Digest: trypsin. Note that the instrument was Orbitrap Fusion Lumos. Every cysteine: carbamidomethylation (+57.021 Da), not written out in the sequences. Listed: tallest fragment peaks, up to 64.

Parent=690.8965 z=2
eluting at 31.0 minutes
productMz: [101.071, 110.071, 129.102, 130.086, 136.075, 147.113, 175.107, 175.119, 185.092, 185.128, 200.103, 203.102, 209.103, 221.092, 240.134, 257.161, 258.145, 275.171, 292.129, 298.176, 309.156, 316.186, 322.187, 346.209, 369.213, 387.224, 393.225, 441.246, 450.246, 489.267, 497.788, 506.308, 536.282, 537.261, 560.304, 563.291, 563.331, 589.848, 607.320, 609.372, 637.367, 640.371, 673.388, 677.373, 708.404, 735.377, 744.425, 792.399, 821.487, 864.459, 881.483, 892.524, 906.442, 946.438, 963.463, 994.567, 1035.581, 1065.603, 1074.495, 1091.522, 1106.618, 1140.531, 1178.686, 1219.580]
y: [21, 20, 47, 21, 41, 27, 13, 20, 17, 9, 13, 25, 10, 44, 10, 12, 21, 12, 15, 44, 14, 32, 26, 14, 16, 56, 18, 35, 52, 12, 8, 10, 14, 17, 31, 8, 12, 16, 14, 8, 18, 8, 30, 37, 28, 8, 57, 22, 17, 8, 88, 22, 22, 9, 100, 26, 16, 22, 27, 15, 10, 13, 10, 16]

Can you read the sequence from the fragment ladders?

Precursor m/z 690.8965, charge 2+, neutral mass 1379.778 Da.

The y ions, taken from the C-terminus, build up from water plus a proton (19.018):
y1 147.113: +128.095 = K
y2 275.171: +128.058 = Q
y3 346.209: +71.038 = A
y4 489.267: +143.058 = E(+14.02)
y5 560.304: +71.037 = A
y6 673.388: +113.084 = L/I
y7 744.425: +71.037 = A
y8 881.483: +137.058 = H
y9 994.567: +113.084 = L/I
y10 1065.603: +71.036 = A
y11 1178.686: +113.083 = L/I
Going from the last y ion to the whole peptide (MH+): 202.10 = perhaps T + T

In the b series, reading runs from the N-terminus and begins at a proton (1.007):
b2 203.102: +202.095 = tentatively A + M, or T + T, order unknown
b3 316.186: +113.084 = L/I
b4 387.224: +71.038 = A
b6 637.367: +250.143 = tentatively H + L/I, order unknown
b7 708.404: +71.037 = A
b8 821.487: +113.083 = L/I
b9 892.524: +71.037 = A
b10 1035.581: +143.057 = E(+14.02)
b11 1106.618: +71.037 = A
Last b ion to whole peptide (MH+, less water): 256.16 = tentatively K + Q, order unknown

Result: <202.095>LALHALAE(+14.02)AQK, incomplete where a mass is shown. Any L could be I.

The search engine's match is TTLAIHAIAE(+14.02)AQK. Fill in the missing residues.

The gap of 202.095 is TT, calculated 202.095.
Whole peptide: calculated 1379.777 Da, measured 1379.778.

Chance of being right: 90%
Peak identities: imm. Q at 101.071 | imm. H at 110.071 | y1-H2O at 129.102 | y1-NH3 at 130.086 | y1 at 147.113 | a2 at 175.107 | b2-H2O at 185.092 | int LA at 185.128 | int AQ at 200.103 | b2 at 203.102 | int HA at 209.103 | y2-H2O at 257.161 | y2-NH3 at 258.145 | y2 at 275.171 | b3-H2O at 298.176 | b3 at 316.186 | int AIH at 322.187 | y3 at 346.209 | b4-H2O at 369.213 | b4 at 387.224 | int AIHA at 393.225 | y8 2+ at 441.246 | y4 at 489.267 | y9 2+ at 497.788 | y5 at 560.304 | y11 2+ at 589.848 | a6 at 609.372 | b6 at 637.367 | y12 2+ at 640.371 | y6 at 673.388 | b7 at 708.404 | y7 at 744.425 | b8 at 821.487 | y8-NH3 at 864.459 | y8 at 881.483 | b9 at 892.524 | y9 at 994.567 | b10 at 1035.581 | y10 at 1065.603 | b11 at 1106.618 | y11 at 1178.686